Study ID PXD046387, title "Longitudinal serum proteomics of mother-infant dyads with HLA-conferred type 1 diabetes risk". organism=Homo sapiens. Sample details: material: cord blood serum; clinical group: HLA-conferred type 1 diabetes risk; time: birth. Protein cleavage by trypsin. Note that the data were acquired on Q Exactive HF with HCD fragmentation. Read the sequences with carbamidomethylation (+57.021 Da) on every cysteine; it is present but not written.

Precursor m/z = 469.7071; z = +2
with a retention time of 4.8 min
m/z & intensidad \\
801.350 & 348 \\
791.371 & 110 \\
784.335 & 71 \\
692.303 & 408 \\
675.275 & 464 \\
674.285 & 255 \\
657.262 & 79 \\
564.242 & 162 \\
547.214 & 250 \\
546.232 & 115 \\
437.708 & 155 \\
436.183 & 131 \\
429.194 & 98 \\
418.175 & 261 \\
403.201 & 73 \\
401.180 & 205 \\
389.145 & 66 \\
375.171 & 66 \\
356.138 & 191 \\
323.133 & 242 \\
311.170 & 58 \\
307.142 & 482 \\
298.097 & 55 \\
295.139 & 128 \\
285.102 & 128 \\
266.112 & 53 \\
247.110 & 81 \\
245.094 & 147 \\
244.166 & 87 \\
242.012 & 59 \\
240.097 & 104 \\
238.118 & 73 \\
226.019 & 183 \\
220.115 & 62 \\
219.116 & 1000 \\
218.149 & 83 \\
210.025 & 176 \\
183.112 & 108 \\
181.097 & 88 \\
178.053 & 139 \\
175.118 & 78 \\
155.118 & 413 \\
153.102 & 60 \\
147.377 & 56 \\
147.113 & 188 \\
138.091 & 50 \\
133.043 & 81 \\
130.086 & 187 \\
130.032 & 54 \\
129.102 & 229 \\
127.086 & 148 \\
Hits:
- M[+15.9949]VQQECK (confidence 99%)
Formula: C36H63N11O14S2
Theoretical neutral mass: 937.3997 Da
Matched intensity: 56%
Protein match: Afamin (AFM, P43652)
Protein's organism: Homo sapiens
Ions assigned:
  147.113 y1
  307.142 y2
  436.183 y3
  564.242 y4
  692.303 y5
  791.371 y6
  247.110 b2
  375.171 b3
  129.102 y1-H2O
  130.086 y1-NH3
  418.175 y3-H2O
  546.232 y4-H2O
  547.214 y4-NH3
  674.285 y5-H2O
  675.275 y5-NH3
  183.112 b2-CH4SO
  311.170 b3-CH4SO
  219.116 a2
  437.708 prec-CH4SO++
  133.043 imm C(cam)